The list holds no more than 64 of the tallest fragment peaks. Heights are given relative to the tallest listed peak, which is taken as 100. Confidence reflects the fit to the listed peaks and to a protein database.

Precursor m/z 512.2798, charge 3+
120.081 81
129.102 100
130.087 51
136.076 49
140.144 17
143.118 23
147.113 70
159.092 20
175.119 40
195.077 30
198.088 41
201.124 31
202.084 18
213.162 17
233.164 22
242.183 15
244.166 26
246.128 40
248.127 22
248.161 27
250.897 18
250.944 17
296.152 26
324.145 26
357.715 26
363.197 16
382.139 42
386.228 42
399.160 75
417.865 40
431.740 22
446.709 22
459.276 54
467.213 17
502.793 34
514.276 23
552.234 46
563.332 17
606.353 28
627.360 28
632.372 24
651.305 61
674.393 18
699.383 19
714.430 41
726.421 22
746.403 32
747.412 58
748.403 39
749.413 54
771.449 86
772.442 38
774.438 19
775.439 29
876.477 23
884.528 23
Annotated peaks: 159.092 [imm. W], 175.119 [y1], 296.152 [a2], 324.145 [b2], 357.715 [y6²⁺], 386.228 [y7²⁺], 552.234 [b5], 606.353 [y12²⁺], 651.305 [b6], 699.383 [y13²⁺], 714.430 [y6], 771.449 [y7], 884.528 [y8]
Best hit: HWGGNVLGPK[Carbamidomethyl]SVAR
Conf.: 0.70

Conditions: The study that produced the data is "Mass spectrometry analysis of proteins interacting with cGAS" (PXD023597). Sample from Homo sapiens. Conditions of this sample: strain: HEK293A; material: cell lysate immunoprecipitate; extract: S-protein agarose pull-down, SDS-PAGE gel slices, trypsin digest. Peptides were produced with trypsin as the protease. Spectra from LTQ Orbitrap Elite, fragmentation method HCD.